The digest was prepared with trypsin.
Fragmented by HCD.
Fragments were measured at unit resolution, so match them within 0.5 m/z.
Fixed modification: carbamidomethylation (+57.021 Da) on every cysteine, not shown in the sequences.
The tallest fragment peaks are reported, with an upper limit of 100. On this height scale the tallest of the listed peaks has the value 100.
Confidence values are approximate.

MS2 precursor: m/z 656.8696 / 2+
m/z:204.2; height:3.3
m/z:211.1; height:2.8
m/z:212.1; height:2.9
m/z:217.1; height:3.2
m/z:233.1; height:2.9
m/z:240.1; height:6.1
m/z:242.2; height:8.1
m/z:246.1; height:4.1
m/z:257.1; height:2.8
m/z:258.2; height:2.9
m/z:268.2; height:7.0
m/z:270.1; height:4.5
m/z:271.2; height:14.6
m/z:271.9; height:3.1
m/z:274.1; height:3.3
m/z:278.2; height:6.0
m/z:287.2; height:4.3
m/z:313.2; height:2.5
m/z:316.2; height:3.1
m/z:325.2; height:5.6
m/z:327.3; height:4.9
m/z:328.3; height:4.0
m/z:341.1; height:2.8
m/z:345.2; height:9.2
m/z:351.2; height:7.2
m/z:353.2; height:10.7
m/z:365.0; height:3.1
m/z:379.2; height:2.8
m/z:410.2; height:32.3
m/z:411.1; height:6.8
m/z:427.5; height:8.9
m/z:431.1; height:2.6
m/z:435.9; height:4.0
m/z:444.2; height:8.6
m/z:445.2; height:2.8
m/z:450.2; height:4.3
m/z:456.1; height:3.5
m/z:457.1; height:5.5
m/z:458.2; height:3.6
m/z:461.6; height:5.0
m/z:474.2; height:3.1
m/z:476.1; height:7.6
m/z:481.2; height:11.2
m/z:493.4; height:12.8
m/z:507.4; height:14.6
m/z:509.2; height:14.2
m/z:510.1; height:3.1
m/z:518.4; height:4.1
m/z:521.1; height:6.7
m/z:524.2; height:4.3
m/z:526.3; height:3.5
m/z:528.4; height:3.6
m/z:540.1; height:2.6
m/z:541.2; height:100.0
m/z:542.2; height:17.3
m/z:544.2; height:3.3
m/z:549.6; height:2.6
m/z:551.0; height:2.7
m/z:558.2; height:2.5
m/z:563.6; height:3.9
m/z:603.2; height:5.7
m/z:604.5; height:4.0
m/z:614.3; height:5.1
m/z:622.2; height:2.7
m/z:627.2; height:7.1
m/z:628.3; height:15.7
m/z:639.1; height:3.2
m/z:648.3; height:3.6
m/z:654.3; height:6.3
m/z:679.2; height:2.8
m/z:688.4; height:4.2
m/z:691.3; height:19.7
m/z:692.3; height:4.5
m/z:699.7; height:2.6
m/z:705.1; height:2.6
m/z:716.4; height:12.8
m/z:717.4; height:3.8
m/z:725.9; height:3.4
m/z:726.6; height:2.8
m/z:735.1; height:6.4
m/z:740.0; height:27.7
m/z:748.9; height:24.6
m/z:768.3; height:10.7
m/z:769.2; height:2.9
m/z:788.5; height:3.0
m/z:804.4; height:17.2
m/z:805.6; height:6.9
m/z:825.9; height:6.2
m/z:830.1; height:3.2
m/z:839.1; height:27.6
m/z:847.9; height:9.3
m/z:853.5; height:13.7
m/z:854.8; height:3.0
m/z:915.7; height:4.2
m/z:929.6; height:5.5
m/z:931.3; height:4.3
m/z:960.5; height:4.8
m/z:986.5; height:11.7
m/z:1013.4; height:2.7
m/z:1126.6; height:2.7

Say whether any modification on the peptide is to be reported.
Yes, this peptide has cyclisation to pyroglutamate on the N-terminus and oxidation on M11.

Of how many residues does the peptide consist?
13 amino acid residues.

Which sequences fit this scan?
{"(pyro)-QQIGVIGLAVM(ox)GK": "almost certain"}

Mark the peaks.
a2 (212.1); b2 (240.1); a3 (325.2); y3 (351.2); b3 (353.2); b4 (410.2); b4 13C (411.1); y4 (450.2); a5 (481.2); b5 (509.2); b5 13C (510.1); y5 (521.1); b6 (622.2); b7 (679.2); y7 (691.3); y7 13C (692.3); y8 (804.4); y10 (960.5)

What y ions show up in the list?
y3, y4, y5, y7, y8 and y10.

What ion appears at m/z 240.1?
It is b2 at m/z 240.1: the first 2 residues (QQ), charge 1+.